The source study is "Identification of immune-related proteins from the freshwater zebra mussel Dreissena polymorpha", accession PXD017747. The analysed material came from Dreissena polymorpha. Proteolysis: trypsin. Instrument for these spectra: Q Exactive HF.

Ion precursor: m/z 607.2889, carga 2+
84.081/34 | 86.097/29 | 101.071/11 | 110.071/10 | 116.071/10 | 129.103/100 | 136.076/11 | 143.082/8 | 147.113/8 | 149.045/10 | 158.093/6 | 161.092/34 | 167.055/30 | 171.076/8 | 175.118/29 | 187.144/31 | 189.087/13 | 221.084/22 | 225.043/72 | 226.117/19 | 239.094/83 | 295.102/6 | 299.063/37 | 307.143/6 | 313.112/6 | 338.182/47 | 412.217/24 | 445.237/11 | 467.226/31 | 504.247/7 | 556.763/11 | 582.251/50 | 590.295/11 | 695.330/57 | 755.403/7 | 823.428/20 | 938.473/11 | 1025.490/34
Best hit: TSSDKLDEYR
Probability: 0.99
Modifications: none
Molecular formula: C50H80N14O21
Calculated mass: 1212.5622 Da
Error: +0.8 ppm
Intensity explained: 46%
Protein: UDP-N-acetylglucosamine diphosphorylase (DPMN_012763, A0A9D4N328)
Position in protein: 111-120
Precursor neutral mass: 1212.563 Da
Fragment annotation:
84.081/34 <immonium K-17> | 86.097/29 <immonium L/I> | 101.071/11 <?> | 110.071/10 <?> | 116.071/10 <?> | 129.103/100 <?> | 136.076/11 <immonium Y> | 143.082/8 <?> | 147.113/8 <?> | 149.045/10 <?> | 158.093/6 <y1-17> | 161.092/34 <a2> | 167.055/30 <?> | 171.076/8 <b2-18> | 175.118/29 <y1> | 187.144/31 <?> | 189.087/13 <b2> | 221.084/22 <?> | 225.043/72 <?> | 226.117/19 <?> | 239.094/83 <?> | 295.102/6 <?> | 299.063/37 <?> | 307.143/6 <?> | 313.112/6 <?> | 338.182/47 <y2> | 412.217/24 <y6^2> | 445.237/11 <?> | 467.226/31 <y3> | 504.247/7 <y8-18^2> | 556.763/11 <y9^2> | 582.251/50 <y4> | 590.295/11 <?> | 695.330/57 <y5> | 755.403/7 <?> | 823.428/20 <y6> | 938.473/11 <?> | 1025.490/34 <y8>